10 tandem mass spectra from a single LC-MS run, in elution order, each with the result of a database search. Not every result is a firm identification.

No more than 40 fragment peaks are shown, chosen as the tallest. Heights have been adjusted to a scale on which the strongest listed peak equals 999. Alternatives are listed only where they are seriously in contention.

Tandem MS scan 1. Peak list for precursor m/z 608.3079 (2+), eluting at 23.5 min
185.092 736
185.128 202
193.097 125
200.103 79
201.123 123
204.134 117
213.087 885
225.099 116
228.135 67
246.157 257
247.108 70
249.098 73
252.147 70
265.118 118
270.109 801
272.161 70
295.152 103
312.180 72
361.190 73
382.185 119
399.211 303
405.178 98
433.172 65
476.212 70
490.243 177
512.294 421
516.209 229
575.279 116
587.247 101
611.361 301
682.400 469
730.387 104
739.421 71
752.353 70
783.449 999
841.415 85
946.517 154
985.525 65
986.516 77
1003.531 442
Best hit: [+26.0157]-DAGYTAVISHR
Reliability: strong, 90%
Peaks accounted for: 185.092 a2; 201.123 internal IS; 213.087 b2; 225.099 internal SH; 247.108 internal YT-H2O; 265.118 internal YT; 270.109 b3; 272.161 internal TAV; 295.152 y2-NH3; 312.180 y2; 382.185 y3-NH3; 399.211 y3; 405.178 a4; 433.172 b4; 512.294 y4; 516.209 b5-H2O; 587.247 b6-H2O; 611.361 y5; 682.400 y6; 783.449 y7; 946.517 y8; 985.525 y9-H2O; 1003.531 y9

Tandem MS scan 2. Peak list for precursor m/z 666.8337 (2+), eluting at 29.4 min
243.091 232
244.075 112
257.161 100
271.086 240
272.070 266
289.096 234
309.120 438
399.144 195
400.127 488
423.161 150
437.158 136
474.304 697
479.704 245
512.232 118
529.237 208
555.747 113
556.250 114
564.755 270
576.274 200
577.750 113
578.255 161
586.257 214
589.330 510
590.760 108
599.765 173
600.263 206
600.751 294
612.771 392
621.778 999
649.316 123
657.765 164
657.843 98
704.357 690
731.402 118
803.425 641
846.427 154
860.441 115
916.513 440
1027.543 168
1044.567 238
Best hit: QC[+57.0215]QLVDDSLVR
Reliability: very strong, 99%
Peaks accounted for: 257.161 y2-NH3; 271.086 b2-H2O; 272.070 b2-NH3; 289.096 b2; 399.144 b3-H2O; 400.127 b3-NH3; 474.304 y4; 512.232 b4-H2O; 589.330 y5; 704.357 y6; 803.425 y7; 916.513 y8; 1027.543 y9-NH3; 1044.567 y9

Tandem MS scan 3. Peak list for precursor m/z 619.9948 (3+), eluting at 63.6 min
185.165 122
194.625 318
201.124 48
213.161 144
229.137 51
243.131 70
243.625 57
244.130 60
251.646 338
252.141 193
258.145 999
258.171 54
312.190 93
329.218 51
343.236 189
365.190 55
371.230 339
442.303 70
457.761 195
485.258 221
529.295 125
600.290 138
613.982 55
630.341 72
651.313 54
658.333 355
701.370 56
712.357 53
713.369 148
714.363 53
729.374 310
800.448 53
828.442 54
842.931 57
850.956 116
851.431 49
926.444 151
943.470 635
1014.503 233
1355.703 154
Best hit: RMLQEAVDALLDNGRR at M+1
Reliability: strong, 90%
Peaks accounted for: 194.625 y3(2+); 243.131 y4-NH3(2+); 251.646 y4(2+); 365.190 b6(2+); 457.761 y8(2+); 485.258 y4-NH3; 529.295 b4; 600.290 y5-NH3; 613.982 precursor-NH3(3+); 630.341 a5; 658.333 b5; 713.369 y6-NH3; 729.374 b6; 800.448 a7; 828.442 b7; 926.444 b8-NH3; 943.470 b8; 1014.503 b9; 1355.703 b12

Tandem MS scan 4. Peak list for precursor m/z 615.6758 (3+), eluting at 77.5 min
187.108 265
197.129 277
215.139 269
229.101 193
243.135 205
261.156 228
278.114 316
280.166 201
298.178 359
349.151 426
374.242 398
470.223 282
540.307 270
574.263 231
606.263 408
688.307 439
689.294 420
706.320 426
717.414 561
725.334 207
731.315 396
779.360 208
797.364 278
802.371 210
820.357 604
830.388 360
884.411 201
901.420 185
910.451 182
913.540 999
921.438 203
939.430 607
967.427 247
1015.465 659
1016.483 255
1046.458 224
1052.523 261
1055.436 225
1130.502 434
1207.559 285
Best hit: QYATQNIIPVTLELGGK
Reliability: strong, 90%
Peaks accounted for: 187.108 y2-NH3; 261.156 y3; 280.166 internal PVT-H2O; 298.178 internal PVT; 374.242 y4; 540.307 internal PVTLE; 574.263 b5-H2O; 688.307 b6-H2O; 689.294 b6-NH3; 706.320 b6; 717.414 y7; 802.371 b7-NH3; 913.540 y9

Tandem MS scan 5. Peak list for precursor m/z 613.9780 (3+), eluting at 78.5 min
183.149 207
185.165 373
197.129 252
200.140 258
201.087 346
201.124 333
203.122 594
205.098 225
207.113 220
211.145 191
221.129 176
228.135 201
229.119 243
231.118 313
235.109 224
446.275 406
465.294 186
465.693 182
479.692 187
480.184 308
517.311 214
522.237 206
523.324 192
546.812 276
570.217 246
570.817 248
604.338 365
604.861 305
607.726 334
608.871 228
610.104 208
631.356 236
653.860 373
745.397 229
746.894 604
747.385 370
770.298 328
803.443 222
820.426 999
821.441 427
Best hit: AEFGEVDILVNNAGITR plus a sodium ion in place of a proton (+21.982 Da), site not determined
Reliability: strong, 90%
Peaks accounted for: 201.087 b2; 446.275 y4; 517.311 y5; 631.356 y6; 653.860 y12(2+); 745.397 y7; 746.894 y14(2+); 770.298 b7; 820.426 y15(2+)

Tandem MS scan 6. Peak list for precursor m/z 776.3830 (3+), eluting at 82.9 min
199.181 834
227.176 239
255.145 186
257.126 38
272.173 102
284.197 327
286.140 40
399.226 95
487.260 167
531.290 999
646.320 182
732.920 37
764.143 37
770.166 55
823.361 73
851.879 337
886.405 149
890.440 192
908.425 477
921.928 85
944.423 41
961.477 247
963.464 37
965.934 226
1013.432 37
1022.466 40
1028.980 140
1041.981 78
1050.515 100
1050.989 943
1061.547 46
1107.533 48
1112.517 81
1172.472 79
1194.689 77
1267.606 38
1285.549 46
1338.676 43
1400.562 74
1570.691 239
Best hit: not identified

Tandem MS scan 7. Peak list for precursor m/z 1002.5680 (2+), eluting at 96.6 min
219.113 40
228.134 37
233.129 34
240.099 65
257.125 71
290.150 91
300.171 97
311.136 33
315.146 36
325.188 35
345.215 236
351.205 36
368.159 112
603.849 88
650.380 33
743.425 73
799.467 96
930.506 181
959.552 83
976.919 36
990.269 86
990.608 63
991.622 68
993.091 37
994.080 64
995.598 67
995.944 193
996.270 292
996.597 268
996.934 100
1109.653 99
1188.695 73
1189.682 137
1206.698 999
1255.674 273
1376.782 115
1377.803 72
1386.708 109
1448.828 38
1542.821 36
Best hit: LWQQAGLPPGVLNLVQGGR at M+1
Reliability: moderate, 80%
Next best: none of these - very weak, 20%
Peaks accounted for: 257.125 internal QAG; 300.171 b2; 351.205 internal PPGV; 603.849 y12(2+); 743.425 y7; 1109.653 y11; 1189.682 y12-NH3; 1206.698 y12; 1376.782 y14

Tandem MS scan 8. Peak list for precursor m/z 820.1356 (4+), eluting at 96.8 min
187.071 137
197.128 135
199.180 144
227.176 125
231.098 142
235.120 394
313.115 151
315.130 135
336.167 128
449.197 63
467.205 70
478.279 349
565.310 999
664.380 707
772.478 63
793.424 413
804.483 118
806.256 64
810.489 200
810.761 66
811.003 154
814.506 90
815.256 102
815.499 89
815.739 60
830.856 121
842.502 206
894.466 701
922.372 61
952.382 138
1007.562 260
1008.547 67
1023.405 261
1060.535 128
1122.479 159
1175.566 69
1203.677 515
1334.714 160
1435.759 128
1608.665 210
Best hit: GDGEQVAGGETVANWDPHTMPVITEVSGFVR, carrying a sodium ion in place of a proton (+21.982 Da) at an undetermined site
Reliability: weak, 40%
Next best: none of these - weak, 60%
Peaks accounted for: 187.071 internal GE; 197.128 internal PV; 231.098 internal TE; 235.120 internal PH; 315.130 internal GEQ; 336.167 internal PHT; 467.205 internal PHTM; 478.279 y4; 565.310 y5; 664.380 y6; 793.424 y7; 894.466 y8; 1007.562 y9; 1023.405 b11; 1122.479 b12; 1203.677 y11; 1334.714 y12; 1435.759 y13; 1608.665 b16

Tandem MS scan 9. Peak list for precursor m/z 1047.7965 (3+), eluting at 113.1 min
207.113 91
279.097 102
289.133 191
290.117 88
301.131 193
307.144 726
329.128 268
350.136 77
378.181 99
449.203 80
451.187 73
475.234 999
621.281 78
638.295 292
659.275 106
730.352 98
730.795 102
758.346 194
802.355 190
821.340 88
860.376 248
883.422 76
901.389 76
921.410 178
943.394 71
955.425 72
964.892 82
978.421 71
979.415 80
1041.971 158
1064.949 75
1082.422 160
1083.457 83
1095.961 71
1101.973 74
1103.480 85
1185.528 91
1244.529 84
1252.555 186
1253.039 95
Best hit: VAYDTAHYC[+57.0215]LLDTLGC[+57.0215]GLEALEYPAC[+57.0215]K, carrying a calcium ion in place of two protons (+37.947 Da) at an undetermined site
Reliability: weak, 40%
Next best: none of these - weak, 60%
Peaks accounted for: 279.097 internal YD; 289.133 y2-H2O; 290.117 y2-NH3; 301.131 internal HY; 307.144 y2; 329.128 internal PAC[+57.0215]; 350.136 internal AYD; 378.181 y3; 449.203 b4; 475.234 y4; 621.281 b6; 638.295 y5; 730.352 a7; 730.795 b12(2+); 758.346 b7; 921.410 b8; 1095.961 b19(2+); 1101.973 y19-H2O(2+)

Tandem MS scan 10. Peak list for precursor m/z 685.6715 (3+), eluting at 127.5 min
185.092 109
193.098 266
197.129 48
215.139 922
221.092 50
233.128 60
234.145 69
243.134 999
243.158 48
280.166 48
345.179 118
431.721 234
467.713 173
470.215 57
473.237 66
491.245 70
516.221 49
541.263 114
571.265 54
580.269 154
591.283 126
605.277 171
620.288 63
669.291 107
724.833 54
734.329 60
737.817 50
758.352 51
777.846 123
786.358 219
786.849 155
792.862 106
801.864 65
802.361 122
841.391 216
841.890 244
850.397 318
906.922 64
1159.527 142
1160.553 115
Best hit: unidentified

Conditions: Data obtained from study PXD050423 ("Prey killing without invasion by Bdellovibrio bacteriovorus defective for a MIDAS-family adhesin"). The sample was digested using trypsin. MS2 spectra: HCD, acquired on Q Exactive.